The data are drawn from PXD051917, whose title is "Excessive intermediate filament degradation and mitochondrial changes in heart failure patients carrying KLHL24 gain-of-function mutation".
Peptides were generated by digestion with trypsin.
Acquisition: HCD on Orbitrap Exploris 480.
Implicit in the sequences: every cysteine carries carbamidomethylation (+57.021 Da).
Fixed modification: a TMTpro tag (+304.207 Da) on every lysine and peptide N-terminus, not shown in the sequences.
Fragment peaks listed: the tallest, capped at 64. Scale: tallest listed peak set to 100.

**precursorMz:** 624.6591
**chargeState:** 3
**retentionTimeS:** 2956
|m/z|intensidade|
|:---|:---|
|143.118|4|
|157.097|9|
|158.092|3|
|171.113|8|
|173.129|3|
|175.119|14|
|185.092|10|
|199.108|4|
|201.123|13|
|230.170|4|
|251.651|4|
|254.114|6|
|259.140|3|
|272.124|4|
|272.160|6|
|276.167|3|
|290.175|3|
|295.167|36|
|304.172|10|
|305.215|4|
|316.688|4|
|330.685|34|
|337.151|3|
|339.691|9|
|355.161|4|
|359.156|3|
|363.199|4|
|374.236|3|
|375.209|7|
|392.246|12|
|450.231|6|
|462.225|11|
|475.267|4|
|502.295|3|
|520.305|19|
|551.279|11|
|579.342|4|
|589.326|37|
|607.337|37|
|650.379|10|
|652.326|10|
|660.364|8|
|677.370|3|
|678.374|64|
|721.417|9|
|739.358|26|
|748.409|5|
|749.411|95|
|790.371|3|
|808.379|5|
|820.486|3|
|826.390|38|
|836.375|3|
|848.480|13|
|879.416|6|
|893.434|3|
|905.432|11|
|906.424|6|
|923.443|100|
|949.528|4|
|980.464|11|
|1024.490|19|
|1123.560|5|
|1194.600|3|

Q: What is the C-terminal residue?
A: R (arginine).

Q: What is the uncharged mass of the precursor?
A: 1870.955 Da, where the mass equals 3 times (m/z − 1.00728).

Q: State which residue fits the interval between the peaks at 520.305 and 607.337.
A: Measured gap 87.032 versus residue mass 87.032: a match to serine (S).

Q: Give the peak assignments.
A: int AV-CO (143.118), int PS-CO (157.097), y1-NH3 (158.092), int AV (171.113), int VT-CO (173.129), y1 (175.119), int PS (185.092), int TP (199.108), int VT (201.123), int PSS-H2O (254.114), y2-NH3 (259.140), int PSS (272.124), int AVT (272.160), y2 (276.167), whole tag (305.215), y3 (363.199), b1 (392.246), y4 (450.231), y9^2+ (462.225), b2-H2O (502.295), b2 (520.305), y5 (551.279), a3 (579.342), b3-H2O (589.326), b3 (607.337), a4 (650.379), y6 (652.326), b4-H2O (660.364), b4 (678.374), a5 (721.417), y7 (739.358), b5 (749.411), y8-H2O (808.379), a6 (820.486), y8 (826.390), b6 (848.480), y9-H2O (905.432), y9-NH3 (906.424), y9 (923.443), b7 (949.528), y10 (1024.490), y11 (1123.560), y12 (1194.600)

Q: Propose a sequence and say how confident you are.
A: SQSAAVTPSSTTSSTR
Estimated confidence: confident
Alternative assignments: none

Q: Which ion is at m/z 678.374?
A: The ion b4 accounts for m/z 678.374: the first 4 residues (SQSA), charge 1+.

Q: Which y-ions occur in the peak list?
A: y1, y2, y3, y4, y5, y6, y7, y8, y9, y10, y11 and y12.

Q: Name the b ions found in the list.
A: b1, b2, b3, b4, b5, b6 and b7.

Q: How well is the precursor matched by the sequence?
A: Expected m/z 624.6592; deviation -0.1 ppm.